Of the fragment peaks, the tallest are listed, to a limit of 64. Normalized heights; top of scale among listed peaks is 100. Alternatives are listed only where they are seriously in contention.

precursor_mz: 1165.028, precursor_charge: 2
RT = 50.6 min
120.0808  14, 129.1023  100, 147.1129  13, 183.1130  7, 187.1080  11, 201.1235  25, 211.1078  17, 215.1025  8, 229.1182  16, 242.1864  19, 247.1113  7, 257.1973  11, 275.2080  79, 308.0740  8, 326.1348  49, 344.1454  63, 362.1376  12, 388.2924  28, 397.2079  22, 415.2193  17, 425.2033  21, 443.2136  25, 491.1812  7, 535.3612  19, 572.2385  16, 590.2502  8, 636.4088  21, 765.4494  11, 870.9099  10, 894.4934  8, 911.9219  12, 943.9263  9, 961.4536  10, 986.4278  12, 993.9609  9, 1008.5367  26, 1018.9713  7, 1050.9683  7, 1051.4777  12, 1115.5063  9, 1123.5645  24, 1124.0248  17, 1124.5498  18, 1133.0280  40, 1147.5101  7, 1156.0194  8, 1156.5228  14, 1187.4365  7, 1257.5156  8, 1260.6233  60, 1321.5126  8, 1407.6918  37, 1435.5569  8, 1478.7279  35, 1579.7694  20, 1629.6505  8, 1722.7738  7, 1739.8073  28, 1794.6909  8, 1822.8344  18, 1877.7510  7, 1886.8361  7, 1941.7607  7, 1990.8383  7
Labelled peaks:
- 147.1129: y1 +K
- 275.2080: y2 +K
- 388.2924: y3 +L
- 535.3612: y4 +F
- 636.4088: y5 +T
- 765.4494: y6 +E
- 894.4934: y7 +E
- 1008.5367: y8 +N
- 1123.5645: y9 +D
- 1260.6233: y10 +H
- 1407.6918: y11 +F
- 1478.7279: y12 +A
- 1579.7694: y13 +T
- 1739.8073: y14 +C[Carbamidomethyl]
- 1886.8361: y15 +M[Oxidation]
- 943.9263: y15^2
- 1050.9683: y17^2 +DV
- 229.1182: b2 +EV
- 344.1454: b3 +D
- 443.2136: b4 +V
- 590.2502: b5 +M[Oxidation]
- 1321.5126: b11
- 1435.5569: b12 +N
- 1794.6909: b15 +EET
- 1941.7607: b16 +F
- 129.1023: y1-H2O
- 257.1973: y2-H2O
- 1722.7738: y14-NH3
- 1822.8344: y15-CH4SO
- 911.9219: y15-CH4SO^2
- 1018.9713: y17-CH4SO^2
- 211.1078: b2-H2O
- 326.1348: b3-H2O
- 425.2033: b4-H2O
- 572.2385: b5-H2O
- 1257.5156: b11-CH4SO
- 1629.6505: b14-CH4SO
- 1990.8383: b17-CH4SO
- 201.1235: a2
- 415.2193: a4
- 1133.0280: prec-CH4SO^2
- 1156.0194: prec-H2O^2
- 1156.5228: prec-NH3^2
- 187.1080: int. VD-CO
- 215.1025: int. VD
- 242.1864: int. LK
- 247.1113: int. VM[Oxidation]
- 308.0740: int. M[Oxidation]C[Carbamidomethyl]
- 362.1376: int. DVM[Oxidation]
- 120.0808: imm F
- 1051.4777: y17^2 isotope
Proposed peptide: EVDVM[Oxidation]C[Carbamidomethyl]TAFHDNEETFLKK 99%
Modified residues: oxidation on M5 and carbamidomethylation on C6 | Formula: C100H153N25O35S2 | Theoretical neutral mass: 2328.0402 Da | Matched intensity: 88% | Bonds covered: 17 of 18 | Neutral mass: 2328.041 Da | Order taken from the database: E1-V2

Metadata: The sample was obtained from Homo sapiens. The sample: clinical group: histologically normal; time: fetal; material: gut; extract: basic reversed-phase peptide fractionation; method: basic reversed-phase fractionation, LTQ Orbitrap Elite; fraction: 05. Frag. method: HCD.